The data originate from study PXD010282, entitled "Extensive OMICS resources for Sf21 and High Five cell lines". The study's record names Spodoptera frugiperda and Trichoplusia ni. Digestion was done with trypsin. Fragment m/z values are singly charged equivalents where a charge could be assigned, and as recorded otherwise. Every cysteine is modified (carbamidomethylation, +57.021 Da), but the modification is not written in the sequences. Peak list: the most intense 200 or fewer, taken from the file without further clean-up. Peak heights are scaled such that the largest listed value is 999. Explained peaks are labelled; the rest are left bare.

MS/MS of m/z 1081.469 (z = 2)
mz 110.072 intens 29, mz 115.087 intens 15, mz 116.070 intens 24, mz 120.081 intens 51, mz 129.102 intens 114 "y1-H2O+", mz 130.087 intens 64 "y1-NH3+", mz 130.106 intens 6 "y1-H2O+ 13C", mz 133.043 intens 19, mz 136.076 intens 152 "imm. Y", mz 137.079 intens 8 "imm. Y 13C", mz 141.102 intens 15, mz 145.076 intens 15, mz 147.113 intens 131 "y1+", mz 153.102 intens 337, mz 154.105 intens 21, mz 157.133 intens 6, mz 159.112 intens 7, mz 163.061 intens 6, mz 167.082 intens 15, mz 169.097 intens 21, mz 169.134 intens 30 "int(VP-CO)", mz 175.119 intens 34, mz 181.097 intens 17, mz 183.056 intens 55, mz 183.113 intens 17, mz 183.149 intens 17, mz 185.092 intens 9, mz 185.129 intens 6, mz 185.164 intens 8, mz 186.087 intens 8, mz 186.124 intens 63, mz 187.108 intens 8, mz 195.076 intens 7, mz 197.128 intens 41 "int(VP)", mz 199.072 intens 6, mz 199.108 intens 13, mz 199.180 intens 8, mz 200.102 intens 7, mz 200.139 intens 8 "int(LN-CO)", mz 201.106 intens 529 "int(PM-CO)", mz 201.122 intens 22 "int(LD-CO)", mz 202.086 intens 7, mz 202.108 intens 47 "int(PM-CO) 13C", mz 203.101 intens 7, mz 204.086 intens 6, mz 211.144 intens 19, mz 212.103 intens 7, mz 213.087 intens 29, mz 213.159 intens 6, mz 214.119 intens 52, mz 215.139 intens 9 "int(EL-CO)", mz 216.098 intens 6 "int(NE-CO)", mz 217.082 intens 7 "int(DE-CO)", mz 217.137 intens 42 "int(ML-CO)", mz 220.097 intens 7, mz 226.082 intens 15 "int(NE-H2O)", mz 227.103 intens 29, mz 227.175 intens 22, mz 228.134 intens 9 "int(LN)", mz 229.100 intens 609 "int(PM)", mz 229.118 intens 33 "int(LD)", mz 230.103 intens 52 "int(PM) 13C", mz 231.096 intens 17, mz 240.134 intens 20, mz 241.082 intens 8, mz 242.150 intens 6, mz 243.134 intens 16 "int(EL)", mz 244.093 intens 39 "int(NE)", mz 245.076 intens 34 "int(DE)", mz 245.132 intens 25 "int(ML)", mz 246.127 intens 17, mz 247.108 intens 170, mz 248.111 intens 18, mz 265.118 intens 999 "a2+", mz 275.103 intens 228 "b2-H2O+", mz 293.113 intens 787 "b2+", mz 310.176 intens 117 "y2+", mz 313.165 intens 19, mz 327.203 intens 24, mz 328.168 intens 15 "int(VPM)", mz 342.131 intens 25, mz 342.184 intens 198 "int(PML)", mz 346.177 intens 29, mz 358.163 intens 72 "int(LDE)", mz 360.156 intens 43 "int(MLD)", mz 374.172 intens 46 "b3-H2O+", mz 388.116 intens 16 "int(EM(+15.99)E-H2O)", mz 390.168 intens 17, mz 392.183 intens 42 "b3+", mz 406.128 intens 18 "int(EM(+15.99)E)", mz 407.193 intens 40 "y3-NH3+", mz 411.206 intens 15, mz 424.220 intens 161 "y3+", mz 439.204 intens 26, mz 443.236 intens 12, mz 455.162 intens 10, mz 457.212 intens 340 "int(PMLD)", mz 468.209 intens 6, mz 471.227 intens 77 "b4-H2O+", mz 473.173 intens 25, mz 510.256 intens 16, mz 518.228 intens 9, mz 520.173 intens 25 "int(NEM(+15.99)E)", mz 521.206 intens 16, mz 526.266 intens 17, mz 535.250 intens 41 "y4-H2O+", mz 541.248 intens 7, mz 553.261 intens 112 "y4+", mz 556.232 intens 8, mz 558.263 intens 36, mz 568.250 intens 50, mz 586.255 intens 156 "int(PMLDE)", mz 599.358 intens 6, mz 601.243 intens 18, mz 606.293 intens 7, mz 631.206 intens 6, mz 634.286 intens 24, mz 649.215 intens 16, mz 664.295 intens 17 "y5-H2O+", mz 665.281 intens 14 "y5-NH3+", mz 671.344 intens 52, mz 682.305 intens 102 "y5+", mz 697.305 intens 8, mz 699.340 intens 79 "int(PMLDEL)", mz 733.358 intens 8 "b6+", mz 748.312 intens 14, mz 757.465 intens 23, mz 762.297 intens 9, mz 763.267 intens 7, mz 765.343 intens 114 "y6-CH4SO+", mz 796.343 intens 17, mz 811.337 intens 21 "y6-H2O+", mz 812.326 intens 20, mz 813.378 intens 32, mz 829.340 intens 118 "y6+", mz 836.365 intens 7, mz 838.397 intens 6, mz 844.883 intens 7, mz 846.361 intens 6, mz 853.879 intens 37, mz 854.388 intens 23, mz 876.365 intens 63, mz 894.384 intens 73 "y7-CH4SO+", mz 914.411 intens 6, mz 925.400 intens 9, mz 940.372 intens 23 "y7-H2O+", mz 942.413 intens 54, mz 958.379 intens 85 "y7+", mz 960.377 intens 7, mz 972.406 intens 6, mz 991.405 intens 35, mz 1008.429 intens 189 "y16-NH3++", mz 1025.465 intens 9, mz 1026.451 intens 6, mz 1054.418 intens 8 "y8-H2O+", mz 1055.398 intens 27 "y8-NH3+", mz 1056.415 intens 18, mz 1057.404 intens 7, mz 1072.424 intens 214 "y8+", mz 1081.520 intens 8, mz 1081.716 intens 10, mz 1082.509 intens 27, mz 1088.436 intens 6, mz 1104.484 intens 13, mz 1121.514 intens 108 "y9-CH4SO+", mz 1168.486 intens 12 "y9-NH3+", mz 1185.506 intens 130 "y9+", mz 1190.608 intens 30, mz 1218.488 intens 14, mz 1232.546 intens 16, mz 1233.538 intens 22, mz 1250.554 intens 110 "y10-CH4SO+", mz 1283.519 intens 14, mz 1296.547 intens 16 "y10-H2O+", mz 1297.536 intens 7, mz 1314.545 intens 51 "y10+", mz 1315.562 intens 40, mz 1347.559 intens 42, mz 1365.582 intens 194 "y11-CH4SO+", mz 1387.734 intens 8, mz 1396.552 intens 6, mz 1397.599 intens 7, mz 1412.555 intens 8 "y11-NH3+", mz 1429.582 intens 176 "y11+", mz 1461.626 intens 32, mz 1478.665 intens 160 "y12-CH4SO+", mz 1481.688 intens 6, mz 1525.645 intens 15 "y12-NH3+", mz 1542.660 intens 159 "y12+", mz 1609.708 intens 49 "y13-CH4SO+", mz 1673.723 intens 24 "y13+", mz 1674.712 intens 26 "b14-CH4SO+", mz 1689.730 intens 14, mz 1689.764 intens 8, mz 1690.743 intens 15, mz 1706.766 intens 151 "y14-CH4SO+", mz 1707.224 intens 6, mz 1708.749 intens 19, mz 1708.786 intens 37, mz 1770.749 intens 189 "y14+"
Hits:
1. EYVPMLDELNEM(+15.99)EENYK 99%
Mods: oxidation on M12; Formula: C93H140N20O35S2; Calculated monoisotopic mass: 2160.9231 Da; Bonds covered: 15 of 16; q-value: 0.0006; Order taken from the database: E1-Y2